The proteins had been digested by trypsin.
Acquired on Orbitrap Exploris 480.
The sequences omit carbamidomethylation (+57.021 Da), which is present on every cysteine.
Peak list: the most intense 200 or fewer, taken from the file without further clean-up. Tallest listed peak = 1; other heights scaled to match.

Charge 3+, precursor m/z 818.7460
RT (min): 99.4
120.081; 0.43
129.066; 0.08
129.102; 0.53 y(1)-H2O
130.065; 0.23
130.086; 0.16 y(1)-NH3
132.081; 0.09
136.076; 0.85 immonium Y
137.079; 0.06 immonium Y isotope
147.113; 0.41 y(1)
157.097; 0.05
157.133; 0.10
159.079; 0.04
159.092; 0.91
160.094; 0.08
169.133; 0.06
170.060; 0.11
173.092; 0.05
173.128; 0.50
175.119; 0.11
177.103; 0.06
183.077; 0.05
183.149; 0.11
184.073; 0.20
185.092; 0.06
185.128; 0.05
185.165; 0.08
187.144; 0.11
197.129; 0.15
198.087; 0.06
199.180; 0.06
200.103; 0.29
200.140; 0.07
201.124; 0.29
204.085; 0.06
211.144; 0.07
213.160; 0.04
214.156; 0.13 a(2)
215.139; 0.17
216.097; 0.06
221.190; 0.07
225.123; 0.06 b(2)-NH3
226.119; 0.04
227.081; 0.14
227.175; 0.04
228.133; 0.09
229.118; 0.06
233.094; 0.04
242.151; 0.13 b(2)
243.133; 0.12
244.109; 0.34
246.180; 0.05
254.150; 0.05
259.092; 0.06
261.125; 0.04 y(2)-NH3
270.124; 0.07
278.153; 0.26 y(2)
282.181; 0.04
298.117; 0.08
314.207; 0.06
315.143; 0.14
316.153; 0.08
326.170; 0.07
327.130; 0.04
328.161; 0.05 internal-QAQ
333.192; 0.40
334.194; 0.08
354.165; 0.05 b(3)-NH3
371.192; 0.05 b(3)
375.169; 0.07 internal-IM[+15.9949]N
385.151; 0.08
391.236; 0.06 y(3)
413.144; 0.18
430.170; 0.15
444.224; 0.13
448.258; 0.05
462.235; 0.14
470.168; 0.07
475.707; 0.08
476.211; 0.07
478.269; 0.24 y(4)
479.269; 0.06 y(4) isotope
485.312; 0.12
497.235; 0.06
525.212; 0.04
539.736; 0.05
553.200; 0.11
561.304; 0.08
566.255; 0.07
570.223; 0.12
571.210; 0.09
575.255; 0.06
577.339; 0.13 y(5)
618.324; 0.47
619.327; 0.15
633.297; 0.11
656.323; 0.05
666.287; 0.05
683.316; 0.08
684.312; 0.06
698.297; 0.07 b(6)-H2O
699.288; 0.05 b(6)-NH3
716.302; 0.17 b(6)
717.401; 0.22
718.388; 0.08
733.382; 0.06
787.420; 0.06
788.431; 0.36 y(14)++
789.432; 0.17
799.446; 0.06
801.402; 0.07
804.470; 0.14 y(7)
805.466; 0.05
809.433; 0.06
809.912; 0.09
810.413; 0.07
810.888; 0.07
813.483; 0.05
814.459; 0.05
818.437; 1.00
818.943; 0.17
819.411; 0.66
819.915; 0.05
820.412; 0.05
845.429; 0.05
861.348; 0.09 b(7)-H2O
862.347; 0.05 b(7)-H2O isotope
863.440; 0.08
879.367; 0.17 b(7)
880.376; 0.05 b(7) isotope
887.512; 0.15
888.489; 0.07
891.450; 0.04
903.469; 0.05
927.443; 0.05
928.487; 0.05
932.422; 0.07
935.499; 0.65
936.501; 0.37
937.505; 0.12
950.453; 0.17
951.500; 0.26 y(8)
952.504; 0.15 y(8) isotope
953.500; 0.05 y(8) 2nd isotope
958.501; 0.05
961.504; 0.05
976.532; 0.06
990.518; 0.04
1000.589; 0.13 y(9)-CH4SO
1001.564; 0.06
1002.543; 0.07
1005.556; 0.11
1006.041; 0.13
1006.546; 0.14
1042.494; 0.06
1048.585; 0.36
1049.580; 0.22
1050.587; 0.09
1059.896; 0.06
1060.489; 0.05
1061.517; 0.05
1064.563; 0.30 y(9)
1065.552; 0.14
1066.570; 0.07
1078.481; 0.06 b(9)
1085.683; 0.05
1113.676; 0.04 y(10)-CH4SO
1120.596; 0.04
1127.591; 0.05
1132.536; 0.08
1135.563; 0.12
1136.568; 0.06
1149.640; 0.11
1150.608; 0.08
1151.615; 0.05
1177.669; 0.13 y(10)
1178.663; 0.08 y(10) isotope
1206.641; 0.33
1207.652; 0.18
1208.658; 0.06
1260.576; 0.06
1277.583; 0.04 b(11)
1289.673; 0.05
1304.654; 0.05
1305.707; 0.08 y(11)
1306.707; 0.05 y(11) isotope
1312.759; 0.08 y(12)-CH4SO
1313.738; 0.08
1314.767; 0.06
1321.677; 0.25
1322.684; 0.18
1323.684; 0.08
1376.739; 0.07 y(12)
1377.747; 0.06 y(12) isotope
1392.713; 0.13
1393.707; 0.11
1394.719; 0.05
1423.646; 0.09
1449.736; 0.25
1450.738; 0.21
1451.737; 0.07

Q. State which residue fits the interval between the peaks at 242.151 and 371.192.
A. Gap 129.041: glutamate (E), residue mass 129.043.

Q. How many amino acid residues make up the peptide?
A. Residues: 21.

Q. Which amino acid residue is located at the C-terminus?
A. It is lysine (K).

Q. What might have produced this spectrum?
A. QLEETDYAQAQLIM[+15.9949]NIVSIMK (99%)
Probable second peptide in the scan: WGADGTIFAVGVEWK, charge 2, m/z 818.41; its peaks: b(2) 244.11, b(3) 315.14, y(2) 333.19, b(4) 430.17, y(3) 462.24, y(4) 561.30, y(5) 618.32, y(8) 935.50, y(9) 1048.59, y(12) 1321.68, y(13) 1392.71, y(14) 1449.74